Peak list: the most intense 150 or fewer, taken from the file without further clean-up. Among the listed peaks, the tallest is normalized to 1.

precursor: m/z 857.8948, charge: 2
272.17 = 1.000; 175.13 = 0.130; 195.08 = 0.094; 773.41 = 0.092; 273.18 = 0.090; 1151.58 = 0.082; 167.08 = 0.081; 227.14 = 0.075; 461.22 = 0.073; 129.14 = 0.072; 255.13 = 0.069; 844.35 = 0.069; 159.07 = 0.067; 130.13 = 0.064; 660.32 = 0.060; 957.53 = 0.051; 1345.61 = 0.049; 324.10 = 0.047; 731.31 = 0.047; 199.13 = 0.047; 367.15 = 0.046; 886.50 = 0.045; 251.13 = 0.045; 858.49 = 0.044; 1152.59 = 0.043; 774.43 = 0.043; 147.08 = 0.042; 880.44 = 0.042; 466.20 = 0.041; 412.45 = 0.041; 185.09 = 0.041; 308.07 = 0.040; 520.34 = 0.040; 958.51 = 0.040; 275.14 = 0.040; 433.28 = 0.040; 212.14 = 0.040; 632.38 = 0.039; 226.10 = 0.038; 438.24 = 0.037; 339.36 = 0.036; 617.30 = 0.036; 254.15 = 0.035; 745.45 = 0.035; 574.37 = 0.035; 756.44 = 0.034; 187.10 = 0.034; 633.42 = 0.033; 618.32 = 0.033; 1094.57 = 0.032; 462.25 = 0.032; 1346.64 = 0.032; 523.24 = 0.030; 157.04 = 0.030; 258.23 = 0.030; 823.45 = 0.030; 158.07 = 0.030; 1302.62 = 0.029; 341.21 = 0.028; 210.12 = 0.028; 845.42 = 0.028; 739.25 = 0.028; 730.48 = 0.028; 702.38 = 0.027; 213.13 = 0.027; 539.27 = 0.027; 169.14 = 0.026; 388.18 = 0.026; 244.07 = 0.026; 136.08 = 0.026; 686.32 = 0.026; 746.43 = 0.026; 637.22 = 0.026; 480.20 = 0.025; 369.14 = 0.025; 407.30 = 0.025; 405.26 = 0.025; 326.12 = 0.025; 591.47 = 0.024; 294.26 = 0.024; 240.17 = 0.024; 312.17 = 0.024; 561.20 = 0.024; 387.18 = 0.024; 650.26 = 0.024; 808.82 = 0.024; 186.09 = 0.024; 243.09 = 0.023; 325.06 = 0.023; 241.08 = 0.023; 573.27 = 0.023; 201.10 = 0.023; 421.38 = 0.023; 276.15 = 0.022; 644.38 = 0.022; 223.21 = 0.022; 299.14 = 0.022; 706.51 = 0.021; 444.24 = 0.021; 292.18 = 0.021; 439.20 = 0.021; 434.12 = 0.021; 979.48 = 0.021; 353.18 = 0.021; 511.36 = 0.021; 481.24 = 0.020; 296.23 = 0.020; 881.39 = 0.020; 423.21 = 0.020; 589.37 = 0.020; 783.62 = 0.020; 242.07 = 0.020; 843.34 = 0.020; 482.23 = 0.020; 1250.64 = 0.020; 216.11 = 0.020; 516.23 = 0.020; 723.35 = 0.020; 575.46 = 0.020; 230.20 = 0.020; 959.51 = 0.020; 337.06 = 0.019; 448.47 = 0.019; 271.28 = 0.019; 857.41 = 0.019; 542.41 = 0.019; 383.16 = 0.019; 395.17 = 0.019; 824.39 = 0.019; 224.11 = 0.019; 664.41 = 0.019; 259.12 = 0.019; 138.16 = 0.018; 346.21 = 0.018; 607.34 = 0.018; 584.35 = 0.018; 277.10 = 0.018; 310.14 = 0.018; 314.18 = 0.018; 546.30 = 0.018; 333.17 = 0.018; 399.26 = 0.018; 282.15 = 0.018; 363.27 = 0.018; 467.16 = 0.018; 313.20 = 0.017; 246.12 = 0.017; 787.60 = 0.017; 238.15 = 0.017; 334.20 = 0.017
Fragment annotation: 175.13 y1 +R, 272.17 y2 +P, 387.18 y3 +D, 644.38 y5 +QE, 731.31 y6 +S, 844.35 y7 +L, 957.53 y8 +L, 1094.57 y9 +H, 1151.58 y10 +G, 254.15 y2-H2O, 255.13 y2-NH3, 238.15 b3-H3PO4, 367.15 b4-H3PO4, 466.20 b5-H3PO4, 523.24 b6-H3PO4, 660.32 b7-H3PO4, 773.41 b8-H3PO4, 886.50 b9-H3PO4, 1345.61 b13-H3PO4, 308.07 a3, 467.16 b5-H3PO4 M+1, 774.43 b8-H3PO4 M+1, 845.42 y7 M+1, 958.51 y8 M+1, 1152.59 y10 M+1, 1346.64 b13-H3PO4 M+1
Top candidate: AS(ph)PEVGHLLSQEDPR
Match confidence: 98%
Theoretical neutral mass: 1713.7723 Da
Precursor error: +1.6 ppm
Matched intensity: 38%
Protein: Serine/threonine-protein kinase LMTK1 (Aatk, Q80YE4)
Residues: 717-731
Taxon: Mus musculus
Observed mass: 1713.775 Da
Order taken from the database: A1-V5, Q11-E12

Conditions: The sample originates from Mus musculus. MS/MS acquired on Orbitrap Fusion Lumos. Low-resolution MS/MS; allow 0.5 m/z on fragment masses.